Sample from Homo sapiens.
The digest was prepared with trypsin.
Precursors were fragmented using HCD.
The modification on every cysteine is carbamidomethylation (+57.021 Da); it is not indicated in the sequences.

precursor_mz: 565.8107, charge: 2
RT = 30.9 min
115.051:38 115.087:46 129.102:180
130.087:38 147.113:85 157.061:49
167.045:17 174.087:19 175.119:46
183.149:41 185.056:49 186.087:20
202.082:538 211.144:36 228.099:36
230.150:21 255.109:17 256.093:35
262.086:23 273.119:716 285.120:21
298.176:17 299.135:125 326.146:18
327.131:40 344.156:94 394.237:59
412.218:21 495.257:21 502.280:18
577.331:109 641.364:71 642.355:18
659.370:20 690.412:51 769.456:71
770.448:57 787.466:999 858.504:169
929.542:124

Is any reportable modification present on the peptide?
None to report.

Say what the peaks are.
m/z 147.113: y1 +K
m/z 577.331: y5
m/z 690.412: y6 +L
m/z 787.466: y7 +P
m/z 394.237: y7 2+
m/z 858.504: y8 +A
m/z 929.542: y9 +A
m/z 202.082: b2 +SN
m/z 273.119: b3 +A
m/z 344.156: b4 +A
m/z 129.102: y1-H2O
m/z 130.087: y1-NH3
m/z 769.456: y7-H2O
m/z 185.056: b2-NH3
m/z 255.109: b3-H2O
m/z 256.093: b3-NH3
m/z 326.146: b4-H2O
m/z 327.131: b4-NH3
m/z 174.087: a2
m/z 183.149: int PL-CO
m/z 186.087: int NA
m/z 211.144: int PL
m/z 230.150: int TK
m/z 298.176: int PLS
m/z 412.218: int PLSN
m/z 641.364: int PLSNTK

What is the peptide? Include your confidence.
SNAAPLSNTKK (99%)

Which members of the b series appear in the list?
b2, b3 and b4.

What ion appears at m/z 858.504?
m/z: 858.504 | Ion: y8 | Description: the last 8 residues (APLSNTKK), charge 1+